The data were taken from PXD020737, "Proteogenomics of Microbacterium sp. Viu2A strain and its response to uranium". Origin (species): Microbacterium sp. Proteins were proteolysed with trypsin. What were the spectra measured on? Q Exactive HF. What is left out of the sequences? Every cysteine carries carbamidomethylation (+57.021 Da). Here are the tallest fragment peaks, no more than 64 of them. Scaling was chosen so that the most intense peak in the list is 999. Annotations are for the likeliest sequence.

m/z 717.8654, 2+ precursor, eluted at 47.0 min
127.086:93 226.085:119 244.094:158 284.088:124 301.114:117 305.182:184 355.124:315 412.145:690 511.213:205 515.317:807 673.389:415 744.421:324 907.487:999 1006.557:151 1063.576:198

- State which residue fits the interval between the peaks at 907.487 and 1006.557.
  Gap of 99.070 observed, consistent with residue mass 99.068 for valine (V).

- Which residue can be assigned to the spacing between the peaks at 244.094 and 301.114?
  The distance between the peaks is 57.020, which fits the residue mass of glycine (G), 57.021.

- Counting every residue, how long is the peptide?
  Its length is 15 residues.

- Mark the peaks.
    226.09 b2-H2O
  244.09 b2
  284.09 b3-NH3
  301.11 b3
  305.18 y3
  355.12 b4-NH3
  412.15 b5-NH3
  511.21 b6-NH3
  515.32 y5
  673.39 y7
  744.42 y8
  907.49 y9
  1006.56 y10
  1063.58 y11

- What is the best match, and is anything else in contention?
  QDGAGVYAGTPIGTK
Estimated confidence: 99%

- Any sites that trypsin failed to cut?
  Zero.

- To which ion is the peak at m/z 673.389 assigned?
  The ion y7 gives the peak at m/z 673.389; it corresponds to the last 7 residues (GTPIGTK), charge 1+.

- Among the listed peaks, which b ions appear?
  b2 and b3.